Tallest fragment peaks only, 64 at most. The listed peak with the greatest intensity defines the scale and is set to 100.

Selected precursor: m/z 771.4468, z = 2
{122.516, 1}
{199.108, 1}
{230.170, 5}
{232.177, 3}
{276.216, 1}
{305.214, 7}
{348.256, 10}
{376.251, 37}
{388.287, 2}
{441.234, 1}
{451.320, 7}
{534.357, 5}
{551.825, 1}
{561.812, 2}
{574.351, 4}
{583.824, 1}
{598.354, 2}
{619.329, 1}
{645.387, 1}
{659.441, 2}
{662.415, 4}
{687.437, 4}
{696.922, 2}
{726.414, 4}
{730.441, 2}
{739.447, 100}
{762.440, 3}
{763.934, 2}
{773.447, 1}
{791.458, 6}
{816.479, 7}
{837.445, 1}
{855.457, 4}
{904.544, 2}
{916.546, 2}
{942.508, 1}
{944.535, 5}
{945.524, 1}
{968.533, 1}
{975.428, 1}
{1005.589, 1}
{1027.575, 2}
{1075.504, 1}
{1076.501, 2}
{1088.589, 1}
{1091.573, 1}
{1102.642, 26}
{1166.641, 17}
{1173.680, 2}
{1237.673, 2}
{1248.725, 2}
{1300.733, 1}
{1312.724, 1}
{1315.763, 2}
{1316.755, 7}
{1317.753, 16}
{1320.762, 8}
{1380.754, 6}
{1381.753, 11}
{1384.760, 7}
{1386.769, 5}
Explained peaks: y1 451.320, y2 598.354, y3 726.414, y4 855.457, y5 968.533, y7 1166.641, y7^2 583.824, b1 376.251, b3 574.351, b4 687.437, b5 816.479, b6 944.535, b7 1091.573, y2-CH4SO 534.357, y3-CH4SO 662.415, y4-CH4SO 791.458, y4-H2O 837.445, y5-CH4SO 904.544, y6-CH4SO 1005.589, y7-CH4SO 1102.642, y7-CH4SO^2 551.825, b7-CH4SO 1027.575, a1 348.256, a4 659.441, a6 916.546, parent-CH4SO^2 739.447, parent-H2O^2 762.440, int(PTIE) 441.234, cleaved tag 305.214
Candidates:
- [TMTpro]-APTIEQM[Oxidation]K[TMTpro] (prob. 99%)
Formula: C55[13C]14H118N12[15N]4O20S | Precursor error: +0.7 ppm | Bond coverage: 6 of 7 | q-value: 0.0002 | Neutral mass: 1540.879 Da | Order taken from the database: P2-T3

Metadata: Sample: Mus musculus. Sample conditions: extract: streptavidin-enriched biotinylated proteins; fraction: fraction 5. Protein digestion was performed with trypsin. Fragmentation was carried out by HCD.